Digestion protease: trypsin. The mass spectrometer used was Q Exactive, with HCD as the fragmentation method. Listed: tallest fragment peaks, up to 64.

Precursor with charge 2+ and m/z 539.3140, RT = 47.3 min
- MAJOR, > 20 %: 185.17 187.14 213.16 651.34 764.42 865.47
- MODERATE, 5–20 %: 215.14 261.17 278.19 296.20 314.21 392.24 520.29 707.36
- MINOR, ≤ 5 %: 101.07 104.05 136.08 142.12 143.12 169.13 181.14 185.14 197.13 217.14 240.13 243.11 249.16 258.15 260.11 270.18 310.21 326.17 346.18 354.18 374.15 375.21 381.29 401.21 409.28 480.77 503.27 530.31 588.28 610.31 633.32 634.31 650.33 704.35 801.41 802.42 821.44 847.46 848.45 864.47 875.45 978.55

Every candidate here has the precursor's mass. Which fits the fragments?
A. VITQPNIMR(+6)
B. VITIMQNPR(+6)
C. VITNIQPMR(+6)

Result: B, VITIMQNPR(+6). Number of matched b and y ions: 6 for A, 11 for B and 6 for C.

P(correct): 99%
Peak labels: immonium Q at 101.07; immonium M at 104.05; y1 at 181.14; a2 at 185.17; int IT-CO at 187.14; int IT-H2O at 197.13; b2 at 213.16; int IT at 215.14; int QN at 243.11; int MQ at 260.11; y2-NH3 at 261.17; y2 at 278.19; b3-H2O at 296.20; b3 at 314.21; y5^2 at 326.17; int TIM at 346.18; int MQN at 374.15; y3-NH3 at 375.21; y3 at 392.24; b4-H2O at 409.28; y8-H2O^2 at 480.77; y4-NH3 at 503.27; y4 at 520.29; precursor-H2O^2 at 530.31; y5-NH3 at 634.31; y5 at 651.34; y6 at 764.42; y7-H2O at 847.46; y7-NH3 at 848.45; y7 at 865.47; y8 at 978.55